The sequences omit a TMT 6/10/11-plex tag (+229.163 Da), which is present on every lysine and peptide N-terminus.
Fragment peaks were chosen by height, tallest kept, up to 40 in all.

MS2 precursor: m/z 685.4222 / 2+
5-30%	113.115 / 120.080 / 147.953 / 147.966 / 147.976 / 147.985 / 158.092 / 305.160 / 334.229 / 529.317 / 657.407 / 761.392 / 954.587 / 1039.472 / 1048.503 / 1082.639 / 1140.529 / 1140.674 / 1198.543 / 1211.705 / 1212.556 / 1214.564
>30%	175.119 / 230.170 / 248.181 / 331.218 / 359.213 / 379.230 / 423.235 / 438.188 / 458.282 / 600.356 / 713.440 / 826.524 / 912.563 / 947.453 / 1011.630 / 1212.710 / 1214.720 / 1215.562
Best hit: EVAALLQAGIR
Confidence: 99%
Competing matches: n/a
PTMs: only the fixed ones
Formula: C58[13C]4H109N16[15N]O17
Calculated monoisotopic mass: 1368.8292 Da
Mass error: +0.5 ppm
Cleavages seen: 9 of 10
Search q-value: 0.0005
Measured neutral mass: 1368.830 Da
Order not fixed by the main ion series: A8-G9
Fragment matches: 158.092: y1-NH3, 175.119: y1, 230.170: intact tag, 331.218: a1, 359.213: b1, 458.282: b2, 529.317: b3, 600.356: b4, 657.407: y6, 713.440: b5, 826.524: b6, 912.563: y9, 954.587: b7, 1011.630: y10, 1082.639: b9

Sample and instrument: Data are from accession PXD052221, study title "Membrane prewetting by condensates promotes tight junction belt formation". Species of origin: Canis lupus familiaris. Conditions of this sample: strain: MDCK-II. The protease used was trypsin. The instrument used was Orbitrap Fusion Lumos.